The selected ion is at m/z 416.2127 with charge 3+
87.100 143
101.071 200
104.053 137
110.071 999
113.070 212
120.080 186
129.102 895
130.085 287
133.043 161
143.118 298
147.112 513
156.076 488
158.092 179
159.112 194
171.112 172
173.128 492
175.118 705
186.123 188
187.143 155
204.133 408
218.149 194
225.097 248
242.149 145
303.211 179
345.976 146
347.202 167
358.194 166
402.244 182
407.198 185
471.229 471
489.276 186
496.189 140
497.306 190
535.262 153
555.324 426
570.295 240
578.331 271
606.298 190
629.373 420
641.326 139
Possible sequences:
1. RQADVAAGMATR | confident, 99%
Calculated mass: 1245.6248 Da
Cleavages seen: 6 of 11
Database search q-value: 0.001
Protein: Lipoprotein (NITMOv2_1444, A0A0K2GA76)
Precursor neutral mass: 1245.616 Da
Order not fixed by the main ion series: R1-D4, G8-M9, A10-T11
Assignments: 175.118 (y1) | 347.202 (y3) | 535.262 (y5) | 606.298 (y6) | 471.229 (b4) | 570.295 (b5) | 641.326 (b6) | 158.092 (y1-NH3) | 242.149 (VAA internal) | 101.071 (Q immonium) | 104.053 (M immonium)

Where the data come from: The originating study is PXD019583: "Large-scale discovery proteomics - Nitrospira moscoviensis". Species: Nitrospira moscoviensis. Conditions of this sample: run type: fraction series; strain: M-1; genome: NZ_CP011801.1; material: cells; medium: NOB mineral salts medium with nitrite; setting: membrane bioreactor, steady state; extract: soluble protein fraction, high pH reversed-phase fractionated; fraction: high pH fraction 3. Digestion: trypsin. Instrument = Q Exactive.